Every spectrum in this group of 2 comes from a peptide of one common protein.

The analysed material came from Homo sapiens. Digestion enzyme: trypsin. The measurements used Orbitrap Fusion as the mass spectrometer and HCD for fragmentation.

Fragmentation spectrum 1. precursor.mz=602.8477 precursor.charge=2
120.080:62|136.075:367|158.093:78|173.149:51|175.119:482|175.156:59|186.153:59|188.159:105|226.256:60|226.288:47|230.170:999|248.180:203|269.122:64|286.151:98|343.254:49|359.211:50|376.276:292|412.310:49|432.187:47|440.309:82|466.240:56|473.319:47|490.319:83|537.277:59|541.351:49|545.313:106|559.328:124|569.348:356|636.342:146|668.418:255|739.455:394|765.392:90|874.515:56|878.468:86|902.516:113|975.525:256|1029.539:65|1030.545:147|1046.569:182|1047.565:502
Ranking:
1. (tmt)-PLEVAYQR	high
Marked peaks: 175.119: y1 | 466.240: y3 | 537.277: y4 | 636.342: y5 | 765.392: y6 | 878.468: y7 | 440.309: b2 | 569.348: b3 | 668.418: b4 | 739.455: b5 | 902.516: b6 | 158.093: y1-NH3 | 286.151: y2-NH3 | 412.310: a2 | 541.351: a3 | 136.075: immonium Y | 230.170: intact tag

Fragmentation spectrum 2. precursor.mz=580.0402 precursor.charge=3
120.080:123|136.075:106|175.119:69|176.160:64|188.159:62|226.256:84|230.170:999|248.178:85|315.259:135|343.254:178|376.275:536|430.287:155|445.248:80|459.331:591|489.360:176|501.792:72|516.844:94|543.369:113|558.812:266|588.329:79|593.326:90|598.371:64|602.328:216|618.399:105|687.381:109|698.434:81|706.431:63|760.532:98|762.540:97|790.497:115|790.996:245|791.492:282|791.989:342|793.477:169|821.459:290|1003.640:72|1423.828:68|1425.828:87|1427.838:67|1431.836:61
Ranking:
1. (tmt)-LSIYN(deam)ALK(tmt)K(tmt)	fairly high
2. (tmt)-LSIYN(deam)AK(tmt)LK(tmt)	very low
These differ by one swap of neighbours.
Marked peaks, taking the likeliest candidate: 376.275: y1 | 459.331: y4++ | 516.844: y5++ | 598.371: y6++ | 698.434: y8++ | 343.254: b1 | 430.287: b2 | 543.369: b3 | 706.431: b4 | 821.459: b5 | 315.259: a1 | 136.075: immonium Y | 230.170: intact tag

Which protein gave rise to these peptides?
Plectin (PLEC, Q15149).